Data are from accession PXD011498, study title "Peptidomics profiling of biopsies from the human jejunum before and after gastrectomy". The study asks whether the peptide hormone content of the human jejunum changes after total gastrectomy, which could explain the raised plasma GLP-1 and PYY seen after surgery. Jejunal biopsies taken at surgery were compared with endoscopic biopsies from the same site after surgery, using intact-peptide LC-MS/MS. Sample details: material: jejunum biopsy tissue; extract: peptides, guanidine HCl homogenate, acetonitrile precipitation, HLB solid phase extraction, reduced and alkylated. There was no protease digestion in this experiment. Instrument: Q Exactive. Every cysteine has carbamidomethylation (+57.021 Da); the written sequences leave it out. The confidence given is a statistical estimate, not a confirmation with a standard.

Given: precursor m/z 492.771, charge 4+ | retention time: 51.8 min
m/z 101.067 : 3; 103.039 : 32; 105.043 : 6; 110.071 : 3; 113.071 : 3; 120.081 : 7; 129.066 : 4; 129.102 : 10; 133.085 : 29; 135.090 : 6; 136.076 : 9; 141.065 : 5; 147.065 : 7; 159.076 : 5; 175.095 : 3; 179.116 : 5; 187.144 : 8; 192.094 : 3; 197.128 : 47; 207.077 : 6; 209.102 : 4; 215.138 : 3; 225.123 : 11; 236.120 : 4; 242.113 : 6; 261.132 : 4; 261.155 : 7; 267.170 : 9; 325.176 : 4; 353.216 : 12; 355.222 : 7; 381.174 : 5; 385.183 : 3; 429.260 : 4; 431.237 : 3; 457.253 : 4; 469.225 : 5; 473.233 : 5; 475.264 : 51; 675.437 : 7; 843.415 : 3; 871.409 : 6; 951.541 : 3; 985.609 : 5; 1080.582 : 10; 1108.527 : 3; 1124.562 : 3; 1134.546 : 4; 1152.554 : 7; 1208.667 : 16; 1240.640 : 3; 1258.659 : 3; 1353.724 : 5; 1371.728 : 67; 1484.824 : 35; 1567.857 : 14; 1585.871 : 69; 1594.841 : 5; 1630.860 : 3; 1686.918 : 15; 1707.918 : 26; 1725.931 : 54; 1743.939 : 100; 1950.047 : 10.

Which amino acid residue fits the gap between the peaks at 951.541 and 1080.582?
gap=129.041; residue=glutamate (E); residue mass=129.043

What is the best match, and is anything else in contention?
[-17.0265]-QLGTTIYKEFEKRKML
Posterior probability: 0.99
Next best: -

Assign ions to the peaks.
1743.939 y14+
1585.871 y12+
1725.931 y14-H2O+
197.128 a2+
1484.824 y11+
1208.667 y9+
1686.918 y13+
1567.857 y12-H2O+
225.123 b2+
1080.582 y8+
136.076 imm(Y)
187.144 internal TI-CO
120.081 imm(F)
675.437 y5+
159.076 internal GT
141.065 internal GT-H2O
1353.724 y10-H2O+
951.541 y7+
215.138 internal TI

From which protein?
Succinate--CoA ligase [ADP/GDP-forming] subunit alpha, mitochondrial (SUCLG1, P53597), residues 331 to 346.

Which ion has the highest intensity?
Ion y14+ is the peak at m/z 1743.939: the last 14 residues (GTTIYKEFEKRKML), charge 1+.

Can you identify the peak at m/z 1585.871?
At m/z 1585.871: y12+, corresponding to the last 12 residues (TIYKEFEKRKML), charge 1+.